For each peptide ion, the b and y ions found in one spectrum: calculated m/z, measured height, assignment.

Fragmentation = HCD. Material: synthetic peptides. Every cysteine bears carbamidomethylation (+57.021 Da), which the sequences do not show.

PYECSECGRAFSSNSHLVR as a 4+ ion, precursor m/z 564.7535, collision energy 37
175.119 62 y1
261.123 41 b2
262.669 27 y4 2+
274.187 27 y2
306.185 10 y5 2+
387.271 68 y3
390.166 15 b3
406.722 4 y7 2+
450.238 7 y8 2+
524.330 34 y4
540.595 6 y14 3+
569.606 4 y15 3+
611.362 28 y5
622.949 6 y16 3+
637.342 7 y11 2+
665.852 28 y12 2+
725.405 23 y6
745.868 54 y13 2+
810.389 45 y14 2+
812.437 28 y7
853.905 100 y15 2+
899.469 24 y8
933.920 86 y16 2+
998.442 35 y17 2+
1046.538 10 y9
1117.575 8 y10

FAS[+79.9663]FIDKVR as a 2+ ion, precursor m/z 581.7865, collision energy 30
175.119 44 y1
219.113 43 b2
274.187 19 y2
315.700 10 y5 2+
386.111 18 b3
389.235 21 y6 2+
402.282 63 y3
445.196 6 b7 2+
472.734 15 y7 2+
517.309 100 y4
630.393 84 y5
777.462 94 y6
944.460 20 y7

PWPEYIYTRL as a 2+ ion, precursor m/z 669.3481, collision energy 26
284.139 42 b2
527.782 17 y8 2+
552.314 3 y4
620.822 8 y9 2+
665.398 3 y5
828.461 6 y6
957.504 3 y7
1054.557 100 y8

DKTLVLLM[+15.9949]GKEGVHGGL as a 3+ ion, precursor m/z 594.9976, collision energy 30
132.102 26 y1
173.092 2 b3 2+
189.123 9 y2
244.129 64 b2
246.145 7 y3
345.177 29 b3
383.204 27 y4
427.230 7 y9 2+
458.261 13 b4
500.748 22 y10 2+
539.294 14 y6
558.328 5 b10 2+
613.832 54 y12 2+
663.366 63 y13 2+
668.336 14 y7
670.413 16 b6
719.908 53 y14 2+
769.424 9 b14 2+
770.432 100 y15 2+
783.497 6 b7
796.431 5 y8
853.453 30 y9
1000.488 21 y10
1113.572 13 y11
1226.656 8 y12

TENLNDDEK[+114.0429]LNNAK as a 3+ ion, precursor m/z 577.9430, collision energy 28
147.113 15 y1
218.150 15 y2
231.098 81 b2
332.193 14 y3
345.140 21 b3
401.233 8 y6 2+
446.236 37 y4
458.225 7 b4
465.754 4 y7 2+
523.267 6 y8 2+
559.320 54 y5
572.267 18 b5
580.781 13 y9 2+
637.802 35 y10 2+
687.294 3 b6
694.344 39 y11 2+
751.366 100 y12 2+
757.840 5 b12 2+
801.458 18 y6
815.887 21 y13 2+
930.500 7 y7
1045.527 11 y8
1160.554 13 y9
1274.597 20 y10

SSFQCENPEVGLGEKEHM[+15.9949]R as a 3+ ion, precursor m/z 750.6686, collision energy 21
322.140 8 b3
450.198 17 b4
536.764 8 y9 2+
610.229 8 b5
699.346 33 y12 2+
756.367 29 y13 2+
820.888 42 y14 2+
900.904 100 y15 2+
902.415 12 y7
964.933 38 y16 2+
1038.467 8 y17 2+

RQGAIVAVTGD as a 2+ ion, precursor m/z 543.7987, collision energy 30
134.045 11 y1
191.066 32 y2
285.167 1 b2
292.114 70 y3
313.193 13 b6 2+
348.711 50 b7 2+
391.182 7 y4
398.245 9 b8 2+
413.226 4 b4
448.769 28 b9 2+
462.219 3 y5
477.280 2 b10 2+
526.310 19 b5
625.378 45 b6
696.415 100 b7
795.484 100 b8
896.531 17 b9

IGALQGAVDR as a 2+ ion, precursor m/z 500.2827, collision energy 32
171.113 43 b2
175.119 21 y1
242.150 82 b3
290.146 7 y2
323.169 4 y6 2+
355.234 8 b4
379.711 7 y7 2+
389.214 7 y3
415.230 1 y8 2+
443.741 1 y9 2+
460.251 9 y4
483.293 4 b5
517.273 100 y5
645.331 82 y6
758.416 29 y7
829.453 19 y8
886.474 60 y9

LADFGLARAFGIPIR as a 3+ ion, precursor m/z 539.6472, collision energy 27
175.119 1 y1
185.128 14 b2
300.155 10 b3
385.256 3 y3
500.806 5 y9 2+
555.361 2 y5
557.348 4 y10 2+
585.859 30 y11 2+
659.393 28 y12 2+
716.907 100 y13 2+
752.425 44 y14 2+

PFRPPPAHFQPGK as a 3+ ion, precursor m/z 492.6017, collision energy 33
147.113 44 y1
201.118 7 b3 2+
204.134 17 y2
245.128 7 b2
249.645 30 b4 2+
298.171 36 b5 2+
301.187 100 y3
346.698 15 b6 2+
357.190 42 y6 2+
382.216 12 b7 2+
401.230 49 b3
429.246 10 y4
441.235 3 y8 2+
450.746 66 b8 2+
489.761 6 y9 2+
498.282 8 b4
524.280 36 b9 2+
538.288 12 y10 2+
576.314 27 y5
588.309 66 b10 2+
595.335 3 b5
636.835 3 b11 2+
665.346 19 b12 2+
689.873 12 y12 2+
713.373 21 y6
763.425 84 b7
784.410 11 y7
881.463 9 y8
900.484 10 b8
978.516 2 y9
1047.552 7 b9
1075.568 3 y10

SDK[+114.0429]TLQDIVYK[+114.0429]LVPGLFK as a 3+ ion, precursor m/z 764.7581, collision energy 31
147.113 7 y1
203.066 3 b2
294.181 11 y2
394.201 2 b6 2+
407.265 1 y3
445.204 16 b3
451.714 5 b7 2+
464.287 4 y4
508.256 2 b8 2+
508.319 14 y8 2+
546.252 6 b4
557.791 1 b9 2+
561.340 100 y5
589.850 49 y9 2+
639.384 13 y10 2+
659.336 7 b5
660.408 35 y6
695.926 1 y11 2+
753.440 3 y12 2+
760.391 8 b11 2+
773.492 44 y7
787.394 9 b6
816.933 7 b12 2+
817.469 8 y13 2+
866.467 3 b13 2+
874.011 4 y14 2+
902.421 18 b7
924.535 8 y15 2+
1015.505 11 b8
1015.630 11 y8
1045.604 2 y16 2+
1073.581 2 b17 2+
1114.574 17 b9
1178.693 25 y9

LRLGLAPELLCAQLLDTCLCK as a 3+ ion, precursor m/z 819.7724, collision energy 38
147.113 16 y1
307.143 57 y2
361.240 7 b7 2+
420.228 18 y3
425.761 7 b8 2+
482.303 11 b9 2+
553.382 9 b5
580.258 15 y4
624.419 48 b6
681.306 33 y5
774.950 5 b14 2+
796.333 34 y6
850.515 100 b8
909.417 36 y7
963.599 54 b9
1022.501 22 y8
1076.683 35 b10
1150.559 6 y9
1221.597 12 y10
1236.713 4 b11
1307.750 4 b12

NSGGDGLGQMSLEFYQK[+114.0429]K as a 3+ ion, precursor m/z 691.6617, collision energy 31
147.113 21 y1
202.082 71 b2
259.104 10 b3
316.125 5 b4
340.690 5 y4 2+
389.251 66 y2
414.224 7 y5 2+
431.152 5 b5
478.745 4 y6 2+
488.174 7 b6
517.309 39 y3
578.803 4 y8 2+
601.258 13 b7
644.324 9 y9 2+
658.279 7 b8
680.373 90 y4
708.353 5 y10 2+
736.864 21 y11 2+
786.338 23 b9
793.406 11 y12 2+
821.917 11 y13 2+
827.441 100 y5
879.430 12 y14 2+
907.941 10 y15 2+
917.378 6 b10
936.451 17 y16 2+
956.484 91 y6
979.967 5 y17 2+
1004.410 4 b11
1069.568 43 y7
1156.600 66 y8
1287.640 34 y9
1415.699 7 y10
1472.720 15 y11